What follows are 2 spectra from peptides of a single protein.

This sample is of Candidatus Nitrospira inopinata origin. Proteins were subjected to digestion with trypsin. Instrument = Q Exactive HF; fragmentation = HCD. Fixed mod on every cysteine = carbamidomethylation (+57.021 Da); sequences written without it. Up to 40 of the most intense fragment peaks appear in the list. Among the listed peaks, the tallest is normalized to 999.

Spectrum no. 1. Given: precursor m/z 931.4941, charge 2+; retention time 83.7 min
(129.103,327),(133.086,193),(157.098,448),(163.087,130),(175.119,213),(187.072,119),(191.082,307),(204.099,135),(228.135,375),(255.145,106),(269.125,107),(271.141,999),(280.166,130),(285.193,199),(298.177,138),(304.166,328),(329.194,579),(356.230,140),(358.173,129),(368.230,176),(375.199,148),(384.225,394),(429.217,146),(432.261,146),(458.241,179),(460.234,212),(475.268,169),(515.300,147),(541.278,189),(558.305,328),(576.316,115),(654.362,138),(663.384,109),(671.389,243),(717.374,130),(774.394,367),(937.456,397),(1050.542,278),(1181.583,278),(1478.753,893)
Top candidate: [+43.0058]-LNLPSLMLYGGSIMPGR
Certainty: fairly high, 90%
Interpreted peaks:
129.103	a1
157.098	b1
175.119	y1
228.135	internal NL
271.141	b2
280.166	internal LPS-H2O
298.177	internal LPS
329.194	y3
356.230	a3
384.225	b3
429.217	internal PSLM
460.234	y4
663.384	b6-H2O
717.374	y7
774.394	y8
937.456	y9
1050.542	y10
1181.583	y11
1478.753	y14

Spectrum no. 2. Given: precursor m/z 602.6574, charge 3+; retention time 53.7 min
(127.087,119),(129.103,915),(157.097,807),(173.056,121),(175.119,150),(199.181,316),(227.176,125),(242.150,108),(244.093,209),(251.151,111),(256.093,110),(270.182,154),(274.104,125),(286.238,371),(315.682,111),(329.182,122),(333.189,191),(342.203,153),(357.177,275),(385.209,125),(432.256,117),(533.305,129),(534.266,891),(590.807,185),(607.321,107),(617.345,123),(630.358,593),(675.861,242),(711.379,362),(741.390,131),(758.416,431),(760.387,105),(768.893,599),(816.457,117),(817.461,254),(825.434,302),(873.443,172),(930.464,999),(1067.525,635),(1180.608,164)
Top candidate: [+43.0058]-LLDAGLLHGDQPTVTGR
Certainty: fairly high, 85%
Interpreted peaks:
129.103	a1
157.097	b1
173.056	internal GD
175.119	y1
199.181	internal LL-CO
227.176	internal LL
242.150	internal AGL
244.093	internal DQ
251.151	internal LH
270.182	b2
315.682	y6++
333.189	y3
357.177	internal LDAG
385.209	b3
432.256	y4
533.305	y5
534.266	y10++
590.807	y11++
630.358	y6
675.861	y13++
711.379	y14++
741.390	y7-NH3
758.416	y7
760.387	y15-NH3++
768.893	y15++
825.434	y16++
873.443	y8
930.464	y9
1067.525	y10
1180.608	y11

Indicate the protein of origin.
Dihydroxy-acid dehydratase (ilvD, A0A0S4KWP5).

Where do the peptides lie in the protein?
LNLPSLMLYGGSIMPGR (139-155), LLDAGLLHGDQPTVTGR (333-349).

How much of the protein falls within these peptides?
They cover 6% of the protein, 34 of its 557 residues.